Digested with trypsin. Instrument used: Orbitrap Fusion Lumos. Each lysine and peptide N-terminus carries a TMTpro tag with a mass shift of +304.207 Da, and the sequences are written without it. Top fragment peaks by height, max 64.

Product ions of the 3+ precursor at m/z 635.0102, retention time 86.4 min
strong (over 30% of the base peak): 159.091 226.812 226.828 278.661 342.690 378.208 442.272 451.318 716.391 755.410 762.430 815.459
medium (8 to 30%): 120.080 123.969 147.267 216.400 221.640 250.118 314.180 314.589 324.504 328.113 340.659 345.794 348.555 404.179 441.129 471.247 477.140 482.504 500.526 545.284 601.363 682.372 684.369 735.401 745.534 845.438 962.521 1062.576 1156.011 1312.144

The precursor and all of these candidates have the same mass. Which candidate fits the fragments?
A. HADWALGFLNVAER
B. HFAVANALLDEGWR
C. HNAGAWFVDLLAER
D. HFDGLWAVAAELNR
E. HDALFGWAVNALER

Candidate C, HNAGAWFVDLLAER.

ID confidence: 99%
Ion assignments:
120.080  Imm-F
159.091  Imm-W
221.640  b1 2+
278.661  b2 2+
314.180  b3 2+
342.690  b4 2+
378.208  b5 2+
442.272  b1
471.247  b6 2+
601.363  y5
684.369  b4
716.391  y6
755.410  b5
815.459  y7
962.521  y8